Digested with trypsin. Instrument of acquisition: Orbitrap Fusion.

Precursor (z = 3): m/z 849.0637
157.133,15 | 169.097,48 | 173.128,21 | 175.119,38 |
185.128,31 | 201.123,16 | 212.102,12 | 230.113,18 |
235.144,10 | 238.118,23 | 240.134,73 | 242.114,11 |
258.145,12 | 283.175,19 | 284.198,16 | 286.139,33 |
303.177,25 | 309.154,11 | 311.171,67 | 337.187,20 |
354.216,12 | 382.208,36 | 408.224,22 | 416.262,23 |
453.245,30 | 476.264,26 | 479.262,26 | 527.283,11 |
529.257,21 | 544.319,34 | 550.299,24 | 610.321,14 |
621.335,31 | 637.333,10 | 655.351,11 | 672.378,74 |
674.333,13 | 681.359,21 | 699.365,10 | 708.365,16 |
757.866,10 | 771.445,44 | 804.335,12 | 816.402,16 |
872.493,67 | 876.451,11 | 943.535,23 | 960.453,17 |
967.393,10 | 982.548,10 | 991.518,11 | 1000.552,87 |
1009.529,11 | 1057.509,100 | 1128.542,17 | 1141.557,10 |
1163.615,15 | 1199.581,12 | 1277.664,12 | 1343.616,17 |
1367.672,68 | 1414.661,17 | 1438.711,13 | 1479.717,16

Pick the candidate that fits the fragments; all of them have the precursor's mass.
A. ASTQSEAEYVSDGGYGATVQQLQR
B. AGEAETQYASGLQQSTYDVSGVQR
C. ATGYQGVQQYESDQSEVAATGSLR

Option A: ASTQSEAEYVSDGGYGATVQQLQR.

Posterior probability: 99%
Annotation:
175.119	y1
212.102	int GAT-H2O
230.113	int GAT
242.114	b3-H2O
303.177	y2
416.262	y3
544.319	y4
655.351	y5-NH3
672.378	y5
771.445	y6
804.335	b8
872.493	y7
943.535	y8
967.393	b9
982.548	y9-H2O
1000.552	y9
1163.615	y10
1277.664	y12
1479.717	y14
Looks chimeric with: ADVIGATAPAAAPASAAPAPAAAAAPAAAPSGPGADMVAR [z=4] - b3 286.139, y4 476.264, b6 527.283, b8 699.365, y8 816.402, y10 960.453, b12 1009.529, y11 1057.509, y12 1128.542, y13 1199.581, y15 1367.672, y16 1438.711